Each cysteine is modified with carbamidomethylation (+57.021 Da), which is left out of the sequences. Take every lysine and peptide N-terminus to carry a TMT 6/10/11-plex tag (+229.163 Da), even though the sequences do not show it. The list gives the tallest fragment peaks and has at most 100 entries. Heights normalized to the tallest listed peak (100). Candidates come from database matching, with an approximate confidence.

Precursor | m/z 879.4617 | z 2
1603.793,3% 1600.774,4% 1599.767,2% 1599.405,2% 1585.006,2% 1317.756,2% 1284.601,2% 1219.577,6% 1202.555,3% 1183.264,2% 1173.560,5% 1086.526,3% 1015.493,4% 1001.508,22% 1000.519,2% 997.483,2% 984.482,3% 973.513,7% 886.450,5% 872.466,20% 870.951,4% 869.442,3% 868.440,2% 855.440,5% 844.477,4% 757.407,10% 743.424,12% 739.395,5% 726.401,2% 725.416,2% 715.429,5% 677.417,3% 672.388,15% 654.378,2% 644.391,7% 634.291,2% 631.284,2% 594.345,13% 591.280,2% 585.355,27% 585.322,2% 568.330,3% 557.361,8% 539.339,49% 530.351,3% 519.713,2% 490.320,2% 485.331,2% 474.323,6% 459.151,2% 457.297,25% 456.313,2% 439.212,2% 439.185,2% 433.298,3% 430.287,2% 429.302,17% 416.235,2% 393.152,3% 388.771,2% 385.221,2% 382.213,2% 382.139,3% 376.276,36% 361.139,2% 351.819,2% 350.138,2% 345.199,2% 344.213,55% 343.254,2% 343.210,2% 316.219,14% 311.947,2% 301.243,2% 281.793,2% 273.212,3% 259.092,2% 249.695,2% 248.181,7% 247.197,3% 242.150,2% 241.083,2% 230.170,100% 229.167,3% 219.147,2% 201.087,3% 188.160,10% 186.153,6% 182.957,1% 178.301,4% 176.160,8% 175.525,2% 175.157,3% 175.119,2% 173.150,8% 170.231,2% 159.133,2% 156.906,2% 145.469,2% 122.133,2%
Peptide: NLQSAEEW[Dioxidation]YK
ID confidence: 90%
Formula: C73[13C]8H122N16[15N]2O25
Precursor error: +2.9 ppm
Matched intensity: 75%
Bond coverage: 9 of 9
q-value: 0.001
Taxon: Mus musculus
Precursor neutral mass: 1756.909 Da
Ions assigned: int. AE 201.09, tag ion 230.17, int. EE-H2O 241.08, int. LQ 242.15, int. EE 259.09, a1 316.22, b1 344.21, y1 376.28, int. W[Dioxidation]Y 382.14, a2 429.30, b2 457.30, y2 539.34, a3 557.36, b3-NH3 568.33, b3 585.36, a4 644.39, b4-H2O 654.38, b4 672.39, a5 715.43, b5-H2O 725.42, b5-NH3 726.40, y3-H2O 739.40, b5 743.42, y3 757.41, a6 844.48, b6-NH3 855.44, y4-H2O 868.44, precursor-NH3 2+ 870.95, b6 872.47, y4 886.45, a7 973.51, b7-NH3 984.48, y5-H2O 997.48, b7 1001.51, y5 1015.49, y6 1086.53, y7 1173.56, b8-NH3 1202.56, b8 1219.58, y8-NH3 1284.60

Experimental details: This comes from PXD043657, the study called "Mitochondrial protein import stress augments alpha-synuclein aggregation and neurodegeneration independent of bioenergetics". The sample analysed here came from Mus musculus. Experimental condition: material: spinal cord, Triton X-100 insoluble fraction; extract: 0.5% Triton X-100 insoluble fraction. The protease used was trypsin. These spectra were measured on Orbitrap Fusion Lumos.